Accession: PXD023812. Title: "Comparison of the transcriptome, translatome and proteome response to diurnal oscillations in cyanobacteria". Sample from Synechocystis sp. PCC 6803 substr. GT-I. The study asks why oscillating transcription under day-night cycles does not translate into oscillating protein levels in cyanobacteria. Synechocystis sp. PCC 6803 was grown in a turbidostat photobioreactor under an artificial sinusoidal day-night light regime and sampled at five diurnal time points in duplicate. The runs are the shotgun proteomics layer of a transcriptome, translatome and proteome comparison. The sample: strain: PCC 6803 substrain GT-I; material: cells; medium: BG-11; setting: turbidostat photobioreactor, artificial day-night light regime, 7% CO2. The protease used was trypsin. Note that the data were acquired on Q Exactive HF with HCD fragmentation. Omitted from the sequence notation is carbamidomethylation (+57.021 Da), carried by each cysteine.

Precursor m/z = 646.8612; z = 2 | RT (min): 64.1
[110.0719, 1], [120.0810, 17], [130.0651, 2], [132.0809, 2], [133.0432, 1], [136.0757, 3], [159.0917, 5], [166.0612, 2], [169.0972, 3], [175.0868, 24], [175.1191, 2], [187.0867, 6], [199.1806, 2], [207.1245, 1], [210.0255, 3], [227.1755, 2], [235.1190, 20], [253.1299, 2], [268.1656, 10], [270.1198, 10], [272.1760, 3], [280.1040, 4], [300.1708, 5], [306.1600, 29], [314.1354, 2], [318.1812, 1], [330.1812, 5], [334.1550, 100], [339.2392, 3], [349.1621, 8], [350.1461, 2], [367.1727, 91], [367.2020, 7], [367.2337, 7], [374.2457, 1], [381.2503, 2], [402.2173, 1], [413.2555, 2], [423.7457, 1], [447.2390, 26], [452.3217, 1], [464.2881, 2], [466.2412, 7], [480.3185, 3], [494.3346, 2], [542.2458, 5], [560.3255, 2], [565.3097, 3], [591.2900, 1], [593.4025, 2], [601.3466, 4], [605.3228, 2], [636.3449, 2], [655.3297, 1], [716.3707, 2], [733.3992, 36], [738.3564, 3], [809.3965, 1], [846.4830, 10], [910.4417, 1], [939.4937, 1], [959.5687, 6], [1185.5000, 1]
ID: FWILPAVVPHN (confidence 0.99)
Mods: none
Formula: C65H93N15O13
Calculated monoisotopic mass: 1291.7077 Da
Backbone bonds with an ion: 8 of 10
Protein's organism: Synechocystis sp.
Observed mass: 1291.708 Da
Specificity: one end was not made by the enzyme
Residues the ladder does not order: F1-W2, H10-N11
Peak annotations:
  110.0719 immonium H
  120.0810 immonium F
  159.0917 immonium W
  169.0972 int PA
  199.1806 int IL-28
  207.1245 int PH-28
  227.1755 int IL
  235.1190 int PH
  268.1656 int PAV
  270.1198 y2
  272.1760 int WI-28
  300.1708 int WI
  306.1600 a2
  334.1550 b2
  349.1621 y3-18
  350.1461 y3-17
  367.1727 y3
  367.2020 y7^2
  367.2337 int PAVV
  381.2503 int LPAV
  413.2555 int WIL
  423.7457 y8^2
  447.2390 b3
  464.2881 int PAVVP
  466.2412 y4
  560.3255 b4
  565.3097 y5
  601.3466 int PAVVPH
  636.3449 y6
  716.3707 y7-17
  733.3992 y7
  846.4830 y8
  959.5687 y9